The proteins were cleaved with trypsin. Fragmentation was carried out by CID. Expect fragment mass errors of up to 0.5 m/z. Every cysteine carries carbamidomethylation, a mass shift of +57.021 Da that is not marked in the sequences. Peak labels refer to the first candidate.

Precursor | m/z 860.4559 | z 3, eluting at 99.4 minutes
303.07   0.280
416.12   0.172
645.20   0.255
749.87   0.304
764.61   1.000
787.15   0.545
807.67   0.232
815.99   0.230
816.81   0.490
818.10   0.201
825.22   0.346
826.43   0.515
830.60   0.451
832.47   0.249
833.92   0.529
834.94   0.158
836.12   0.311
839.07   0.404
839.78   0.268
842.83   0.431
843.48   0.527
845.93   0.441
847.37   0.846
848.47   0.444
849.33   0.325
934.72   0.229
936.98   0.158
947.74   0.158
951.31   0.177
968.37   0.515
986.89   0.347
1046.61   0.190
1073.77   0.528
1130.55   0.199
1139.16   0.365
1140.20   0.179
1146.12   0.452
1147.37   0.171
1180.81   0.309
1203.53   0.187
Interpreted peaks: 303.07 -> y3, 416.12 -> y4, 645.20 -> y7, 825.22 -> y16^2, 951.31 -> y19-H2O^2, 968.37 -> b18^2, 1073.77 -> b21-H2O^2, 1130.55 -> b22-H2O^2 or b22-NH3^2, 1139.16 -> b22^2, 1203.53 -> y12
Peptide: TTCVQAGLVGYLLETLNTGTALGAR [0.60]